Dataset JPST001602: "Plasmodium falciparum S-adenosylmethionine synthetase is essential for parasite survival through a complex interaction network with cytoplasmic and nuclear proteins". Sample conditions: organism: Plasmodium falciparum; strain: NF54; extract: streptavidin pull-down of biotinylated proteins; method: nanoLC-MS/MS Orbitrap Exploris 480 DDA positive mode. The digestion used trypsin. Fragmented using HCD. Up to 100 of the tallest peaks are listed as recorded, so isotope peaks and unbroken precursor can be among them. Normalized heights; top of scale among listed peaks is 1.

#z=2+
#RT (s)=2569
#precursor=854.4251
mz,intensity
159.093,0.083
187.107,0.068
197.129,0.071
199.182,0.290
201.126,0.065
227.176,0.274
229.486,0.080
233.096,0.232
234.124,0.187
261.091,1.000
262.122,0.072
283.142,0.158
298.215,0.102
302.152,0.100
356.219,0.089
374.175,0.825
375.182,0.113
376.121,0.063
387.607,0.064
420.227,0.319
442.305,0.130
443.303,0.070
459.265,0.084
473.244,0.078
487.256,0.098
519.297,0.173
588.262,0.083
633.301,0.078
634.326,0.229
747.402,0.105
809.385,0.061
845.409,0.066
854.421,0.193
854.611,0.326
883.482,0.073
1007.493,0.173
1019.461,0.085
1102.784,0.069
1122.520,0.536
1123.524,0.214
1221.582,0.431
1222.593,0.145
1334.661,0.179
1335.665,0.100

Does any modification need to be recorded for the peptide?
Yes, this peptide has carbamidomethylation on C12.

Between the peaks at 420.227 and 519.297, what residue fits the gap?
Measured gap 99.070 versus residue mass 99.068: a match to valine (V).

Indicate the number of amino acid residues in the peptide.
Residues: 14.

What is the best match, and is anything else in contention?
MELLVDEMIDVC(cam)IK
Match confidence: 99%

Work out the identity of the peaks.
261.091  b2
374.175  b3
1122.520  y9
1221.582  y10
420.227  y3
199.182  internal-LL-CO
227.176  internal-LL
233.096  a2
634.326  y5
1123.524  y9 13C
854.421  p^2
1334.661  y11
1007.493  y8
519.297  y4
1222.593  y10 13C
375.182  b3 13C
747.402  y6
1335.665  y11 13C
487.256  b4
356.219  internal-ELL
459.265  a4
845.409  p-H2O^2

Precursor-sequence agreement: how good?
By calculation the m/z is 854.4219, which means an error of +3.7 ppm.